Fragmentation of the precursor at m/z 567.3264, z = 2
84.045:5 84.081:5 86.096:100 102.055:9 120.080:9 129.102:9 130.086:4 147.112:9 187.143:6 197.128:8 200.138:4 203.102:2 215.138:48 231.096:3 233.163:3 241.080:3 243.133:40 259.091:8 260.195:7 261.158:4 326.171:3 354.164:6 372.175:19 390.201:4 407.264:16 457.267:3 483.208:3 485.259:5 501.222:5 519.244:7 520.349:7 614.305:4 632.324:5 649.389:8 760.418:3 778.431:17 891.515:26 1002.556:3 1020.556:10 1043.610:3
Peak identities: {"imm. E-H2O": 84.045, "imm. K-NH3": 84.081, "imm. L/I": 86.096, "imm. E": 102.055, "imm. F": 120.080, "y1-H2O": 129.102, "y1-NH3": 130.086, "y1": 147.112, "a2": 215.138, "int(EE-CO)": 231.096, "int(IF-CO)": 233.163, "int(EE-H2O)": 241.080, "b2": 243.133, "int(EE)": 259.091, "y2": 260.195, "int(IF)": 261.158, "int(EIE-H2O)": 354.164, "int(EIE)": 372.175, "int(EIF)": 390.201, "y3": 407.264, "a4": 457.267, "b4": 485.259, "int(EEIF)": 519.244, "y4": 520.349, "b5": 614.305, "y5": 649.389, "y6-H2O": 760.418, "y6": 778.431, "y7": 891.515, "y8": 1020.556}
Putative IDs:
- IEIEEIFLK, probability 99%
PTMs: none | Calculated mass: 1132.6380 Da | Intensity explained: 91%

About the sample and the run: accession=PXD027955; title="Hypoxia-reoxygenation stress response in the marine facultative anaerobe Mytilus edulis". The sample was prepared from Mytilus edulis. Experimental condition: material: digestive gland mitochondria; extract: phosphoprotein enrichment; treatment: normoxic control. Proteolysis was carried out with trypsin. Instrument used: Q Exactive.